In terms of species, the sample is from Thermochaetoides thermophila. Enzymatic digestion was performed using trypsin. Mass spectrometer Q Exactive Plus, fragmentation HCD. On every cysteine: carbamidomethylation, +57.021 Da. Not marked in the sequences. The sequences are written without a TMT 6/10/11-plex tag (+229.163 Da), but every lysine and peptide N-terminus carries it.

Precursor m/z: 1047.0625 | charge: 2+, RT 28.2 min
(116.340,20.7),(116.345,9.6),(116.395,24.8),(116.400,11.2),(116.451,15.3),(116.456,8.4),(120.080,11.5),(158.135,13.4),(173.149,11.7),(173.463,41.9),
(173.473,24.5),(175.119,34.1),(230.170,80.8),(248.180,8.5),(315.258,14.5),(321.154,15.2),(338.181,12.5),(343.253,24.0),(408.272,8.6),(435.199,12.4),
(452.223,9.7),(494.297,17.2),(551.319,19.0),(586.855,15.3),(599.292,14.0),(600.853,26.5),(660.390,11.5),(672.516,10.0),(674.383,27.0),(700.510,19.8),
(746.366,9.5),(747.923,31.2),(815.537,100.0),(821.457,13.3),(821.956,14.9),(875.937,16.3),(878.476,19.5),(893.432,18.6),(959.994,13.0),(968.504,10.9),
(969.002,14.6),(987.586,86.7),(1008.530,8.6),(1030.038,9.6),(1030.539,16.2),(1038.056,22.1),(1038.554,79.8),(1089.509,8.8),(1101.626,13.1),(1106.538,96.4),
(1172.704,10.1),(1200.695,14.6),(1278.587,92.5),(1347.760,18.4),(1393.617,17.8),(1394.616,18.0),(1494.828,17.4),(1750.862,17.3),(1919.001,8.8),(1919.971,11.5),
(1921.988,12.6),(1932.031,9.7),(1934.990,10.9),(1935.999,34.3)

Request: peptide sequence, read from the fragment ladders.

The neutral mass calculated from the precursor m/z 1047.0625 and charge 2+ is 2092.110 Da.

y ladder, starting at 19.018 for water plus a proton, read from the C-terminus:
y1 175.119: +156.101 = R
y2 338.181: +163.062 = Y
y3 452.223: +114.042 = N
y4 599.292: +147.069 = F
y5 746.366: +147.074 = F
y6 893.432: +147.066 = F
y8 1106.538: +213.106 = a gap that fits G + R, or N + V (order open)
y10 1278.587: +172.049 = a gap that fits D + G (order open)
y11 1393.617: +115.030 = D
y12 1750.862: +357.245 = K(+229.16)
From the final y ion to the whole peptide (MH+): 342.26 = L/I with the terminal +229.16

b ions, from the N-terminus, starting at a proton (1.007):
b1 343.253: +342.246 = L/I with the terminal +229.16
b2 700.510: +357.257 = K(+229.16)
b3 815.537: +115.027 = D
b5 987.586: +172.049 = a gap that fits D + G (order open)
b6 1101.626: +114.040 = N
b7 1200.695: +99.069 = V
b8 1347.760: +147.065 = F
b9 1494.828: +147.068 = F
b(n) 1919.001: +424.173 = a gap (residues unknown)
Remaining mass between the last b ion and MH+ - H2O: 156.11 = R

Reading, N- to C-terminus: LKD[172.049]NVFFFNYR (unresolved stretches are given as masses). Mass does not tell L from I, so L stands for either.

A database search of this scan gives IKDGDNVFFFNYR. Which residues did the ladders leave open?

172.049 Da is GD, whose residues add up to 172.048.
Peptide mass: 2092.115 Da (calculated).

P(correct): 0.99
Matched peaks:
F immonium: 120.08
y1+: 175.12
whole tag: 230.17
a1+: 315.26
y2-NH3+: 321.15
y2+: 338.18
b1+: 343.25
y3-NH3+: 435.20
y3+: 452.22
b6++: 551.32
y4+: 599.29
b7++: 600.85
a2+: 672.52
b8++: 674.38
b2+: 700.51
y5+: 746.37
b9++: 747.92
b3+: 815.54
b10++: 821.46
b10++ isotope: 821.96
y12++: 875.94
b11++: 878.48
y6+: 893.43
b12++: 959.99
b5+: 987.59
prec-H2O++: 1038.06
prec-NH3++: 1038.55
y8-NH3+: 1089.51
b6+: 1101.63
y8+: 1106.54
a7+: 1172.70
b7+: 1200.70
y10+: 1278.59
b8+: 1347.76
y11+: 1393.62
y11+ isotope: 1394.62
b9+: 1494.83
y12+: 1750.86
b12+: 1919.00